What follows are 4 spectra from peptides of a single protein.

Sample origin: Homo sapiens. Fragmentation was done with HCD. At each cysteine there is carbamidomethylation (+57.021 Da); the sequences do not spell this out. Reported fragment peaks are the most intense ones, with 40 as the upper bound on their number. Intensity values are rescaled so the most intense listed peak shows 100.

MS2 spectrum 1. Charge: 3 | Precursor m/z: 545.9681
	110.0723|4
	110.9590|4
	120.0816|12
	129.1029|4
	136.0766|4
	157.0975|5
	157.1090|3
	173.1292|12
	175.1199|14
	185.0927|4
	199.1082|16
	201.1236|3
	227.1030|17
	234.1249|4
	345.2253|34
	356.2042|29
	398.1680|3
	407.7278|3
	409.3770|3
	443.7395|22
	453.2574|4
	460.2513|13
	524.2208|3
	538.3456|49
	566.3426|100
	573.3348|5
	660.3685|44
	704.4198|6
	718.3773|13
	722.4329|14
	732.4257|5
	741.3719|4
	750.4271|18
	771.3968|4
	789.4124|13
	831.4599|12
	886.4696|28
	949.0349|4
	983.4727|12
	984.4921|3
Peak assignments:
int PS-CO: 157.0975
y(1)-H2O: 157.1090
int SL-CO: 173.1292
y(1): 175.1199
int PS: 185.0927
int PE-CO: 199.1082
int SL: 201.1236
int PE: 227.1030
y(3): 345.2253
b(3): 356.2042
y(8)++: 443.7395
b(4): 453.2574
y(4): 460.2513
a(5): 538.3456
b(5): 566.3426
y(5): 573.3348
y(6): 660.3685
a(7): 722.4329
b(7): 750.4271
y(7)-H2O: 771.3968
y(7): 789.4124
y(8): 886.4696
Sequences that fit:
1) RQAPLPSPESLDLGR: 0.99

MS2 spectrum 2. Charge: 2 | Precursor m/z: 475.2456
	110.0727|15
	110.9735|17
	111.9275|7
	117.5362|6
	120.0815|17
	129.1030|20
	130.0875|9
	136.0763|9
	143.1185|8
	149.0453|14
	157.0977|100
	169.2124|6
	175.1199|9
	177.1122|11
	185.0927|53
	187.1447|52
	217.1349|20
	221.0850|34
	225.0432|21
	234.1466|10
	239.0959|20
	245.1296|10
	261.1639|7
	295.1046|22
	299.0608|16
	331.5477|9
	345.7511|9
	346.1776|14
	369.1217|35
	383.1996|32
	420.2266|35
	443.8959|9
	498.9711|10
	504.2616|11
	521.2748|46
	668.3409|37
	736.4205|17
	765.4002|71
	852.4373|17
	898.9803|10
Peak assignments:
F immonium: 120.0815
y(1)-H2O: 129.1030
y(1)-NH3: 130.0875
a(2): 157.0977
b(2): 185.0927
int PF-CO: 217.1349
y(2): 234.1466
int PF: 245.1296
int PFT: 346.1776
y(6)++: 383.1996
y(3): 420.2266
y(4): 521.2748
y(5): 668.3409
y(6): 765.4002
y(7): 852.4373
Sequences that fit:
1) PSPFTWSK: 0.99

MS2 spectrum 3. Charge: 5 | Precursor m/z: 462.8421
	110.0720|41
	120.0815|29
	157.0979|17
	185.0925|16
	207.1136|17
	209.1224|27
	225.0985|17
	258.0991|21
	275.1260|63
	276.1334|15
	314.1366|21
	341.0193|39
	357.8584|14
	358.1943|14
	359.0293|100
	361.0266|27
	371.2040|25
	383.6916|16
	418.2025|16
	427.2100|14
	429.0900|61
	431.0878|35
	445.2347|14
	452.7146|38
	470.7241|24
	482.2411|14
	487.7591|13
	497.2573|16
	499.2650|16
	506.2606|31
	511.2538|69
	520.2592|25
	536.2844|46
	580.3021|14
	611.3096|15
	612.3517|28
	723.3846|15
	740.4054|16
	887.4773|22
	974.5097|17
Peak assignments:
H immonium: 110.0720
F immonium: 120.0815
int PS-CO: 157.0979
int PS: 185.0925
int SH: 225.0985
b(2): 275.1260
int FQ: 276.1334
b(3)-H2O: 314.1366
y(9)+++: 357.8584
y(9)+++ 13C: 358.1943
y(3): 371.2040
b(7)++: 383.6916
b(8)-H2O++: 418.2025
b(8)++: 427.2100
b(4): 445.2347
b(9)++: 470.7241
y(4)-NH3: 482.2411
y(8)++: 487.7591
y(4): 499.2650
b(10)-H2O++: 511.2538
b(10)++: 520.2592
y(9)++: 536.2844
b(6)-H2O: 611.3096
y(5): 612.3517
y(6)-NH3: 723.3846
y(6): 740.4054
y(7): 887.4773
y(8): 974.5097
Sequences that fit:
1) HHGLPSHSSVLSPSFQLQSHK: 0.99

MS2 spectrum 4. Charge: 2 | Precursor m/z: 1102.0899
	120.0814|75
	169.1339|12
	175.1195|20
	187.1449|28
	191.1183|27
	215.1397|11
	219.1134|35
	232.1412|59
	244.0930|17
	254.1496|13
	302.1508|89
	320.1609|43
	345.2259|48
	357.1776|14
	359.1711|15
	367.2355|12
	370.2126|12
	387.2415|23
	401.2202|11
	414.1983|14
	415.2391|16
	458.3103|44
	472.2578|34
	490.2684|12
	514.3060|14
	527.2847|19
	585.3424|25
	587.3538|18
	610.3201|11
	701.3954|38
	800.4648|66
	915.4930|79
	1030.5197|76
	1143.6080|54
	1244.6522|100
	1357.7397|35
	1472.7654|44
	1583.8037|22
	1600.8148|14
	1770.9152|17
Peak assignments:
F immonium: 120.0814
y(1): 175.1195
int TI-CO: 187.1449
a(2): 191.1183
int TI: 215.1397
b(2): 219.1134
y(2): 232.1412
int QD: 244.0930
b(3)-H2O: 302.1508
b(3): 320.1609
y(3): 345.2259
int LQD: 357.1776
int GLQD: 414.1983
b(4)-H2O: 415.2391
y(4): 458.3103
b(5)-H2O: 472.2578
b(5): 490.2684
b(6)-H2O: 585.3424
y(5): 587.3538
y(6): 701.3954
y(7): 800.4648
y(8): 915.4930
y(9): 1030.5197
y(10): 1143.6080
y(11): 1244.6522
y(12): 1357.7397
y(13): 1472.7654
y(14)-NH3: 1583.8037
y(14): 1600.8148
y(16): 1770.9152
Sequences that fit:
1) FATIGLQDITLDDVNEIIGR: 0.99

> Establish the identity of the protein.
Nuclear factor of activated T-cells, cytoplasmic 3 (NFATC3, Q12968).

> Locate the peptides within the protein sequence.
HHGLPSHSSVLSPSFQLQSHK (64-84), PSPFTWSK (396-403), FATIGLQDITLDDVNEIIGR (1023-1042), RQAPLPSPESLDLGR (1057-1071).

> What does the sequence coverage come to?
Residue count: 64 covered of 1075 total (6%).